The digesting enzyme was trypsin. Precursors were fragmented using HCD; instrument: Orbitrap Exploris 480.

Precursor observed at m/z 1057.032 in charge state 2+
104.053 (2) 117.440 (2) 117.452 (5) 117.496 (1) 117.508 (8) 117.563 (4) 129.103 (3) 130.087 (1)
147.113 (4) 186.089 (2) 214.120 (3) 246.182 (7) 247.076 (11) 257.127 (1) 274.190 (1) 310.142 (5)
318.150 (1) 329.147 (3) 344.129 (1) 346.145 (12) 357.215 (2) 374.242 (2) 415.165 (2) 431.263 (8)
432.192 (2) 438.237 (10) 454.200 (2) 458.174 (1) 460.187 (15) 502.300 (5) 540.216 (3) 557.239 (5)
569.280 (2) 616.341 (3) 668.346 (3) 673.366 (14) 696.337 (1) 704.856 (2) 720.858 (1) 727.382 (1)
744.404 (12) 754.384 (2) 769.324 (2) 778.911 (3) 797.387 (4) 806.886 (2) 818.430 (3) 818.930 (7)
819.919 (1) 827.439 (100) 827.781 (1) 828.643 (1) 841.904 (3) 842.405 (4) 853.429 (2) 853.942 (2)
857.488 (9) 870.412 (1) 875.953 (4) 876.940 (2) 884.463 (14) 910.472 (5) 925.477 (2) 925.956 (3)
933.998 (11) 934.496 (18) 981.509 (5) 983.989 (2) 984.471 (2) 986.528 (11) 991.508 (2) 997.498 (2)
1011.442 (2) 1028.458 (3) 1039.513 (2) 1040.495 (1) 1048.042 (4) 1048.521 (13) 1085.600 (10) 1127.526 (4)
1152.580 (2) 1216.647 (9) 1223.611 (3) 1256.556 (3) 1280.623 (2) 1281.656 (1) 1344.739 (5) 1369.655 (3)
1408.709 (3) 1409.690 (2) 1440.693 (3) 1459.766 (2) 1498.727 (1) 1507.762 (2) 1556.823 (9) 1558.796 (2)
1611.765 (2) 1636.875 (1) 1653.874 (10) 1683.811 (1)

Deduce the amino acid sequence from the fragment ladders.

The precursor has m/z 1057.032 and charge 2+, which gives a neutral mass of 2112.049 Da.

Reading the y ions from the C-terminus, with water plus a proton (19.018) as the start:
y1 147.113: +128.095 = K
y2 246.182: +99.069 = V
y3 374.242: +128.060 = Q
y4 431.263: +57.021 = G
y5 502.300: +71.037 = A
y6 616.341: +114.041 = N
y7 673.366: +57.025 = G
y8 744.404: +71.038 = A
y9 857.488: +113.084 = L/I
y10 986.528: +129.040 = E
y11 1085.600: +99.072 = V
y12 1216.647: +131.047 = M
y13 1344.739: +128.092 = K
y14 1459.766: +115.027 = D
y15 1556.823: +97.057 = P
y16 1653.874: +97.051 = P
Subtract the last y ion from the whole peptide (MH+): 459.18 = residues left unassigned

Take a proton (1.007) as the start and read the b series from the N-terminus:
b2 247.076: +246.069 = a gap, perhaps D + M
b3 346.145: +99.069 = V
b4 460.187: +114.042 = N
b5 557.239: +97.052 = P
b7 769.324: +212.085 = a gap, perhaps D + P
b9 1028.458: +259.134 = a gap, perhaps K + M
b10 1127.526: +99.068 = V
b12 1369.655: +242.129 = a gap, perhaps E + L/I, or K + N
b13 1440.693: +71.038 = A
b15 1611.765: +171.072 = a gap, perhaps G + N

What the steps support is (246.069 Da)VNPPDKMVELAGNAGQVK; they leave the rest open. Leu and Ile weigh the same, so both are written L.

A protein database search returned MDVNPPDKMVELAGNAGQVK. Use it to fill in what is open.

Gap 246.069 -> MD (246.067)
Whole peptide: calculated 2112.034 Da, measured 2112.049.

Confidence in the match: almost certain
Ions assigned: y1 +K at 147.113 | y2 +V at 246.182 | y3 +Q at 374.242 | y4 +G at 431.263 | y5 +A at 502.300 | y6 +N at 616.341 | y7 +G at 673.366 | y8 +A at 744.404 | y9 +L at 857.488 | y10 +E at 986.528 | y11 +V at 1085.600 | y12 +M at 1216.647 | y13 +K at 1344.739 | y14 +D at 1459.766 | y15 +P at 1556.823 | y15^2 at 778.911 | y16 +P at 1653.874 | y16^2 at 827.439 | y17^2 +N at 884.463 | y18^2 +V at 933.998 | y19^2 +D at 991.508 | b2 +MD at 247.076 | b3 +V at 346.145 | b4 +N at 460.187 | b5 +P at 557.239 | b7 +PD at 769.324 | b9 +KM at 1028.458 | b10 +V at 1127.526 | b12 +EL at 1369.655 | b13 +A at 1440.693 | b15 +GN at 1611.765 | b16^2 +A at 841.904 | b17^2 +G at 870.412 | y1-H2O at 129.103 | y1-NH3 at 130.087 | y3-NH3 at 357.215 | y8-NH3 at 727.382 | y16-H2O^2 at 818.430 | y16-NH3^2 at 818.930 | y17-NH3^2 at 875.953 | y18-NH3^2 at 925.477 | b5-NH3 at 540.216 | b9-NH3 at 1011.442 | a3 at 318.150 | a4 at 432.192 | prec-NH3^2 at 1048.521 | int. NA at 186.089 | int. VN at 214.120 | int. AGQ at 257.127 | int. PPD at 310.142 | int. DVN at 329.147 | int. PPDK at 438.237 | int. PPDKM at 569.280 | int. PPDKMV at 668.346 | imm M at 104.053 | b16^2 13C at 842.405 | y18^2 13C at 934.496